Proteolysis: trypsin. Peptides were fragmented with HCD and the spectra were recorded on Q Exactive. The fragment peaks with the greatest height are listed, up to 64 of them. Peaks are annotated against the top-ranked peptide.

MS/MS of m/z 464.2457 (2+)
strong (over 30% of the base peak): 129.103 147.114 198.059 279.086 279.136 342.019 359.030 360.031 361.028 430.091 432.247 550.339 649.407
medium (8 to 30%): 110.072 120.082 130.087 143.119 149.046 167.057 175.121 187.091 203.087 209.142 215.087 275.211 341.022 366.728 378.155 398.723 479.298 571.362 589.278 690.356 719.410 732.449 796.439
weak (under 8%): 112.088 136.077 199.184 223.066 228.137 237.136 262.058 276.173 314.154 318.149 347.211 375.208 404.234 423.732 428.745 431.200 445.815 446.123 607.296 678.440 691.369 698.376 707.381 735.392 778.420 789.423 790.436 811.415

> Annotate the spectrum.
147.114: y1+ +K, 275.211: y2+ +K, 479.298: y4+ +GF, 550.339: y5+ +A, 649.407: y6+ +V, 796.439: y7+ +M[Oxidation], 398.723: y7++, 279.086: b2+ +MM[Oxidation], 378.155: b3+ +V, 129.103: y1-H2O+, 130.087: y1-NH3+, 732.449: y7-CH4SO+, 366.728: y7-CH4SO++, 215.087: b2-CH4SO+, 314.154: b3-CH4SO+, 432.247: precursor-CH4SO++, 228.137: internal VAG, 318.149: internal M[Oxidation]VA, 404.234: internal AGFK, 120.082: imm F

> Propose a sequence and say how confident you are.
1. MM[Oxidation]VAGFKK (confidence 98%)

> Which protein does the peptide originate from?
Heterogeneous nuclear ribonucleoprotein U (HNRNPU, Q00839), residues 537 to 544.

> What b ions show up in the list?
b2 and b3.